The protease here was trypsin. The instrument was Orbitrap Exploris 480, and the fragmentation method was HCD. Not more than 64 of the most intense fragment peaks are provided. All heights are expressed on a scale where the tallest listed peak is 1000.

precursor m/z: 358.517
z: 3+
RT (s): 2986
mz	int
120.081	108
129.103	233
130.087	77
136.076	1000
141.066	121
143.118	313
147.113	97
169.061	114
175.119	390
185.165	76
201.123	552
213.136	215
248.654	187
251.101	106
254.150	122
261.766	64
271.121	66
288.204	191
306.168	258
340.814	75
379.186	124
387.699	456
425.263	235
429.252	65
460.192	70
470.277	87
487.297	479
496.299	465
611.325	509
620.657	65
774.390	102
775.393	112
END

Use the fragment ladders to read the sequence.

Precursor m/z 358.517 at 3+ works out to 1072.529 Da neutral mass.

y series, C-terminal residue first, counted from water plus a proton (19.018):
y1 175.119: +156.101 = R
y2 288.204: +113.085 = L/I
y3 425.263: +137.059 = H
y4 496.299: +71.036 = A
y5 611.325: +115.026 = D
y6 774.390: +163.065 = Y
Last y ion to whole peptide (MH+): 299.15 = a gap (could be L/I + W, in either order)

So far the sequence reads [299.15 Da]YDAHLR, with masses in place of the unread parts. Any L could be I.

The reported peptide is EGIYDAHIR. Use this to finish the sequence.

Gap 299.15 -> EGI (299.148)
The peptide's calculated mass is 1072.530 Da.

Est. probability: 99%
Fragment matches: 136.076 -> immonium Y | 169.061 -> b2-H2O | 175.119 -> y1 | 213.136 -> y3++ | 248.654 -> y4++ | 288.204 -> y2 | 306.168 -> y5++ | 379.186 -> y6-NH3++ | 387.699 -> y6++ | 425.263 -> y3 | 496.299 -> y4 | 611.325 -> y5 | 774.390 -> y6